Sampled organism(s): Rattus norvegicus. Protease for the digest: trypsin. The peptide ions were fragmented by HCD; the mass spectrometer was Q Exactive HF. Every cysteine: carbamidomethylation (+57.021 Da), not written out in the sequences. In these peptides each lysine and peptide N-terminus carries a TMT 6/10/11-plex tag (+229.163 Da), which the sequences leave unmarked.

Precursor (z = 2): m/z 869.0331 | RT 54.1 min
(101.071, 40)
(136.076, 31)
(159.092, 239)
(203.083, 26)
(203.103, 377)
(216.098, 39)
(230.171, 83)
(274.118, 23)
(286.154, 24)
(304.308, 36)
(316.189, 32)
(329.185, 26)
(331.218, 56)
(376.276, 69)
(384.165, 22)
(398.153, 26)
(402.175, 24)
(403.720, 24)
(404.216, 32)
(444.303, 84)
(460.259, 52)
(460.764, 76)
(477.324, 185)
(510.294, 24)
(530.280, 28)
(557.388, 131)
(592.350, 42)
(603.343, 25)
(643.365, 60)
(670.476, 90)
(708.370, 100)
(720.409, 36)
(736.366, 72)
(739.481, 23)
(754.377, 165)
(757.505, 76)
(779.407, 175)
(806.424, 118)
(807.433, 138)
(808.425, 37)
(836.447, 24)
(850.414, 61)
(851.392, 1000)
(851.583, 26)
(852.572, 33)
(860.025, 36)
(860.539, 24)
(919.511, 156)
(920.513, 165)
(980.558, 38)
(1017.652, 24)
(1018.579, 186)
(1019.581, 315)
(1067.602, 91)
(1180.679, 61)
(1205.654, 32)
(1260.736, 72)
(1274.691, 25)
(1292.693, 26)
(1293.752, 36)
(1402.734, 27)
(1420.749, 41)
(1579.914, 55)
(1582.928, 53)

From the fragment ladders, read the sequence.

For precursor m/z 869.0331 and charge 2+: neutral mass 1736.052 Da.

y ladder (C-terminus first), start = water + proton (19.018):
y1 376.276: +357.258 = K(+229.16)
y2 477.324: +101.048 = T
y3 592.350: +115.026 = D
y4 720.409: +128.059 = Q
y6 980.558: +260.149 = tentatively F + L/I, order unknown
y7 1067.602: +87.044 = S
y8 1180.679: +113.077 = L/I
y9 1293.752: +113.073 = L/I
Beyond the last y ion, up to the whole peptide (MH+): 443.31 = tentatively L/I + T, after taking off the terminal +229.16, order unknown

b ladder as read from the N-terminus, with a proton (1.007) as the base:
b1 331.218: +330.211 = T with the terminal +229.16
b2 444.303: +113.085 = L/I
b3 557.388: +113.085 = L/I
b4 670.476: +113.088 = L/I
b5 757.505: +87.029 = S
b7 1017.652: +260.147 = tentatively F + L/I, order unknown
b9 1260.736: +243.084 = tentatively D + Q, or E + N, or G + W, order unknown
Difference between MH+ less water and the last b ion: 458.31 = tentatively K(+229.16) + T, order unknown

Reading, N- to C-terminus: TLLLS[260.147 Da]QDTK (unresolved stretches are given as masses). L is written for L/I.

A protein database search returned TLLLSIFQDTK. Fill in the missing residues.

Gap 260.147 -> IF (260.152)
Calculated mass 1736.049 Da; observed 1736.052 Da.

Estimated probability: 99%
Peak annotations: 101.071 imm Q, 230.171 cleaved tag, 331.218 b1, 376.276 y1, 444.303 b2, 477.324 y2, 557.388 b3, 592.350 y3, 670.476 b4, 720.409 y4, 757.505 b5, 852.572 b6-18, 860.025 parent-18^2, 980.558 y6, 1017.652 b7, 1067.602 y7, 1180.679 y8, 1260.736 b9, 1293.752 y9